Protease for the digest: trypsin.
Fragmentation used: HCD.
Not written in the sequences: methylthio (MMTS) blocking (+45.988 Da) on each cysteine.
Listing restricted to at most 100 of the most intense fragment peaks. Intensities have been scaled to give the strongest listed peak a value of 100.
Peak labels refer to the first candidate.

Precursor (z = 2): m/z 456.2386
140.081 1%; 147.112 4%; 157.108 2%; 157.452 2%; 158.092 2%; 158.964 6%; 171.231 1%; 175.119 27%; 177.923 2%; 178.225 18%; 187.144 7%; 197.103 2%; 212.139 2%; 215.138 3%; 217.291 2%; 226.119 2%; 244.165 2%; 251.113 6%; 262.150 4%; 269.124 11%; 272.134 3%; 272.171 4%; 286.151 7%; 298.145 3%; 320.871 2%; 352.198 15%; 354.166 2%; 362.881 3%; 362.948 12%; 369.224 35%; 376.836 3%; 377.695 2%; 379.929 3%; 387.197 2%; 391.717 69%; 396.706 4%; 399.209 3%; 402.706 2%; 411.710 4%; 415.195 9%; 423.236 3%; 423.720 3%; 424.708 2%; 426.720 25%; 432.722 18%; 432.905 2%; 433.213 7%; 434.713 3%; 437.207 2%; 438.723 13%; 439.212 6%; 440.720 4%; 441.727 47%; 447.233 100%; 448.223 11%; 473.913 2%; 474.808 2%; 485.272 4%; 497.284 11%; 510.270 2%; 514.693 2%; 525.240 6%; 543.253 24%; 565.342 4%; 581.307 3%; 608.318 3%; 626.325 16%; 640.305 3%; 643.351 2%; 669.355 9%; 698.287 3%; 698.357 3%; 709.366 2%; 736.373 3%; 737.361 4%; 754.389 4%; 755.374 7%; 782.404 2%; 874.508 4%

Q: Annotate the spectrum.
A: 157.108 is y1-H2O; 158.092 is y1-NH3; 175.119 is y1; 226.119 is int QP; 269.124 is b2-NH3; 272.171 is y2; 286.151 is b2; 352.198 is y3-NH3; 369.224 is y3; 387.197 is a3; 391.717 is y6²⁺; 415.195 is b3; 447.233 is prec-H2O²⁺; 497.284 is y4; 525.240 is b4-H2O; 543.253 is b4; 608.318 is y5-H2O; 626.325 is y5; 640.305 is b5; 709.366 is a6; 737.361 is b6

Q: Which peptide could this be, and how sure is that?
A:
- EREQPPR	0.85

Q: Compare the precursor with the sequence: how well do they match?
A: Theoretical m/z 456.2383; mass error +0.6 ppm.

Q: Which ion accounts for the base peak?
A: It is prec-H2O²⁺ at m/z 447.233: the whole peptide after loss of water.

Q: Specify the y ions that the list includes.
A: y1, y2, y3, y4, y5 and y6.